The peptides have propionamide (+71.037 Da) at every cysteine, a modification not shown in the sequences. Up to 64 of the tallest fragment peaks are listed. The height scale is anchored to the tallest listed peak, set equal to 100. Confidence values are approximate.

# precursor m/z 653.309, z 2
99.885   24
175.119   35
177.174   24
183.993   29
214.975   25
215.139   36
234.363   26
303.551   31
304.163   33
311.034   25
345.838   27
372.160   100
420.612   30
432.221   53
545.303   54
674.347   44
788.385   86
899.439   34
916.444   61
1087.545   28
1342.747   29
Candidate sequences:
- ELM[Oxidation]QNEIQER: 0.99
Modified residues: oxidation on M3 | Chemical formula: C52H88N16O21S | Monoisotopic mass: 1304.6031 Da | Explained intensity: 60% | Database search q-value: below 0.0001 | Source protein: Nesprin-2 (SYNE2, F1MF78) | Location: 3583-3592 | Species: Bos taurus | Observed mass: 1304.603 Da | Order not shown by the fragments: E1-M3
Identified fragments:
175.119: y1
215.139: a2
304.163: y2
372.160: b3-H2O
432.221: y3
545.303: y4
674.347: y5
788.385: y6
916.444: y7

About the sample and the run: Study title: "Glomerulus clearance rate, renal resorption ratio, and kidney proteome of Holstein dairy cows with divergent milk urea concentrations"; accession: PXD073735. Sample source (organism): Bos taurus. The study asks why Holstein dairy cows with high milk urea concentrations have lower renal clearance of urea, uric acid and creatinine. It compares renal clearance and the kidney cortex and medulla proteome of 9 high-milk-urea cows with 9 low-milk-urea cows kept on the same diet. Recorded for this sample: strain: German Holstein; material: kidney cortex and medulla; medium: total mixed ration, 15% crude protein. Enzymatic digestion was performed using trypsin. MS instrument: Q Exactive HF.